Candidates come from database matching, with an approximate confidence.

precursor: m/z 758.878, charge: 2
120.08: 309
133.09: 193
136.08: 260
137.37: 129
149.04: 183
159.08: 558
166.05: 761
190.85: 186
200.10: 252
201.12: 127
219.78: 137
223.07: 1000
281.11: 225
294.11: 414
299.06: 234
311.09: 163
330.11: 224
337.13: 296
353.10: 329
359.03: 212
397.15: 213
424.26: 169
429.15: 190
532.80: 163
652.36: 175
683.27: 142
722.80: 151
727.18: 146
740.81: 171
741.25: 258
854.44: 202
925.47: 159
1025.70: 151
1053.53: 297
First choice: LPNLVDMAAQVAAGM(ox)
Match probability: 98%
Mods: oxidation on M15
Share of listed intensity explained: 45%
From protein: Tyrosine-protein kinase Fyn (FYN, P06241)
Protein positions: 364-378
Specificity: one end was not made by the enzyme
Peak annotations:
120.08: 309 [none]
133.09: 193 [none]
136.08: 260 [none]
137.37: 129 [none]
149.04: 183 [none]
159.08: 558 [y2-CH4SO]
166.05: 761 [y1]
190.85: 186 [none]
200.10: 252 [internal AAG]
201.12: 127 [none]
219.78: 137 [none]
223.07: 1000 [y2]
281.11: 225 [none]
294.11: 414 [y3]
299.06: 234 [none]
311.09: 163 [none]
330.11: 224 [none]
337.13: 296 [none]
353.10: 329 [none]
359.03: 212 [none]
397.15: 213 [none]
424.26: 169 [internal PNLV]
429.15: 190 [none]
532.80: 163 [none]
652.36: 175 [b6]
683.27: 142 [none]
722.80: 151 [none]
727.18: 146 [none]
740.81: 171 [none]
741.25: 258 [none]
854.44: 202 [b8]
925.47: 159 [b9]
1025.70: 151 [none]
1053.53: 297 [b10]

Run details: Sample origin: Homo sapiens. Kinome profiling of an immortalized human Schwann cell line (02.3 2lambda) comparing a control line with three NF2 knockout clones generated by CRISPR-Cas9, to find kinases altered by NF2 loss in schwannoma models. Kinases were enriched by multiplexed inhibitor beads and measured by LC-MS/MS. Conditions of this sample: strain: hTERT ipn02.3 2lambda Schwann cell line; material: cultured Schwann cells; genotype: NF2 knockout; clone: NF2 knockout clone 3; medium: DMEM with 10% fetal bovine serum; extract: multiplexed kinase inhibitor bead (MIB) enrichment. The sample was digested using trypsin. The mass spectrometer used was Q Exactive HF, with HCD as the fragmentation method.